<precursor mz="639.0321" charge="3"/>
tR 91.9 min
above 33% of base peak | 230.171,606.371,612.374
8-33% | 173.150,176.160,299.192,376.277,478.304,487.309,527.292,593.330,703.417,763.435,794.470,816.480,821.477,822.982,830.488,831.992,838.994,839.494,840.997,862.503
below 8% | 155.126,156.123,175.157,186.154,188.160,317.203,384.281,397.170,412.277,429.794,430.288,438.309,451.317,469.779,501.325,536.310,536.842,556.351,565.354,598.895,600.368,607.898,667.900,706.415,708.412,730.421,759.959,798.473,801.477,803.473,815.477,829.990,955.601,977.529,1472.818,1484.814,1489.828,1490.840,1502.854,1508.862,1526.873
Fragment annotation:
  376.277 y1 +K(tmt)
  536.310 y2 +C(cam)
  593.330 y3 +G
  706.415 y4 +L
  763.435 y5 +G
  862.503 y6 +V
  977.529 y7 +D
  667.900 y8(2+) +K(tmt)
  703.417 y9(2+) +A
  759.959 y10(2+) +I
  397.170 b1 +(tmt)-S(ph)
  469.779 b4(2+) +IAK(tmt)
  527.292 b5(2+) +D
  412.277 b2-H3PO4
  955.601 b5-H3PO4
  478.304 b5-H3PO4(2+)
  556.351 b7-H3PO4(2+)
  606.371 parent-H3PO4(3+)
  230.171 cleaved tag
Plausible peptides: {"(tmt)-S(ph)IAK(tmt)DVGLGC(cam)K(tmt)": "almost certain"}
Intensity explained: 39%; Bond coverage: 10 of 10; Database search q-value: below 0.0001; From protein: Nociceptin receptor (Oprl1, P35377); Position in protein: 348-358; Organism: Mus musculus

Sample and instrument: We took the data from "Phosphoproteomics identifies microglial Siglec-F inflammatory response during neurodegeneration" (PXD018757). Material from Mus musculus was analysed. Conditions of this sample: method: TMT labelled, phosphopeptide enrichment, LC-MS/MS. Enzymatic digestion was performed using trypsin. Fragmented using HCD.